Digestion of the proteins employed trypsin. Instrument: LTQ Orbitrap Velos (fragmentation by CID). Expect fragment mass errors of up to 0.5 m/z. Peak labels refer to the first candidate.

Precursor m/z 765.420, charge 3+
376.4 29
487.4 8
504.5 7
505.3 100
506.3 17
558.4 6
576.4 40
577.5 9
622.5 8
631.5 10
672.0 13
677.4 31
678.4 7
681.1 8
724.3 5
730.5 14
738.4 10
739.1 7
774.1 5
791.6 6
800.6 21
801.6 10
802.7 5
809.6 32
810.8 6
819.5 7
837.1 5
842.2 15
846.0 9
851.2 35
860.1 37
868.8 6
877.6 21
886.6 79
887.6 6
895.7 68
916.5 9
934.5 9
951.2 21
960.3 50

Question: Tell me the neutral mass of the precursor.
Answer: Evaluating 3 × (m/z − 1.00728) gives 2293.238 Da.

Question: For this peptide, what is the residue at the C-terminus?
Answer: Residue: lysine (K).

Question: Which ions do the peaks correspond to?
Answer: 376.4 [y1+]; 505.3 [y2+]; 576.4 [y3+]; 677.4 [y4+]; 819.5 [y6+]; 934.5 [y7+]; 631.5 [b10++]; 681.1 [b11++]; 738.4 [b12++]; 774.1 [b13++]; 809.6 [b14++]; 860.1 [b15++]; 895.7 [b16++]; 960.3 [b17++]; 487.4 [y2-H2O+]; 558.4 [y3-H2O+]; 916.5 [y7-H2O+]; 622.5 [b10-H2O++]; 672.0 [b11-H2O++]; 800.6 [b14-H2O++]; 886.6 [b16-H2O++]; 951.2 [b17-H2O++]; 730.5 [y5-H2O+ or a5+]; 506.3 [y2+ isotope]; 577.5 [y3+ isotope]; 678.4 [y4+ isotope]

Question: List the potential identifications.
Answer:
1. TLK(tmt)GETTTEAVDAATAEK(tmt) (confident)

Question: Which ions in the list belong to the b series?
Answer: b10, b11, b12, b13, b14, b15, b16 and b17.

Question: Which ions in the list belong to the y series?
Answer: y1, y2, y3, y4, y6 and y7.